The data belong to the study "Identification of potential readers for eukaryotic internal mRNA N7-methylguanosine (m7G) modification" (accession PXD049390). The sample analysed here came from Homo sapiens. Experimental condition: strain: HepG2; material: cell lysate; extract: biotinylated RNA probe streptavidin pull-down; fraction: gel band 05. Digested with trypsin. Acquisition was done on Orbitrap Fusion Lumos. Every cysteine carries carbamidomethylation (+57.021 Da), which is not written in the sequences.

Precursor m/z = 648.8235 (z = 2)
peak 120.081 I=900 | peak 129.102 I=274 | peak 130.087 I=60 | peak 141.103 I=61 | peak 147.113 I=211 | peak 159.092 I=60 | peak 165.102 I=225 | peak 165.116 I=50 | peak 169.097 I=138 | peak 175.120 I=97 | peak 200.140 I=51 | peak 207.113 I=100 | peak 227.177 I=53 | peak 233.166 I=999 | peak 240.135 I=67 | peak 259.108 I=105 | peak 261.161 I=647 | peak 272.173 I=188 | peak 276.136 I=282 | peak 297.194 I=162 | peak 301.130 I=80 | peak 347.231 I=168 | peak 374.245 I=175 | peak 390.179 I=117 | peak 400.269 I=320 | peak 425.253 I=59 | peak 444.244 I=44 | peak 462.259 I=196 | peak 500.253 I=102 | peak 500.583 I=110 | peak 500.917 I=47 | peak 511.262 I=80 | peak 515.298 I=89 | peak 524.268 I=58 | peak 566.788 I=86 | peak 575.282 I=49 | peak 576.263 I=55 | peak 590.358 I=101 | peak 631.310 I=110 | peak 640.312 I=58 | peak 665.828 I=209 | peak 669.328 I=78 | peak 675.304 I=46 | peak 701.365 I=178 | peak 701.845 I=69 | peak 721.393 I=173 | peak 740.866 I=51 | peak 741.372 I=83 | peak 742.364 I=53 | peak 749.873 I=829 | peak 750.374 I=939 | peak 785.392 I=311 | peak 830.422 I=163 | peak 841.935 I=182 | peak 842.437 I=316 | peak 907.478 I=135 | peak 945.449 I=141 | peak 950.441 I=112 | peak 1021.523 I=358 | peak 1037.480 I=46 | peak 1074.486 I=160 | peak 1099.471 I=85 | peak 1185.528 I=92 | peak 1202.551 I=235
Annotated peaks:
147.113 → y1
347.231 → y3
462.259 → y4
590.358 → y5
721.393 → y6
907.478 → y7
1021.523 → y8
511.262 → y8++
575.282 → y9++
276.136 → b2
390.179 → b3
576.263 → b4
950.441 → b7
129.102 → y1-H2O
130.087 → y1-NH3
444.244 → y4-H2O
566.788 → y9-NH3++
259.108 → b2-NH3
640.312 → prec-NH3++
120.081 → immonium F
159.092 → immonium W
Top candidate: FQNWMKN(+0.98)SLK
Posterior probability: 99%
Not ruled out: none close
Molecular formula: C59H89N15O16S; Error: -0.6 ppm; Explained intensity: 31%; Cleavages seen: 8 of 9; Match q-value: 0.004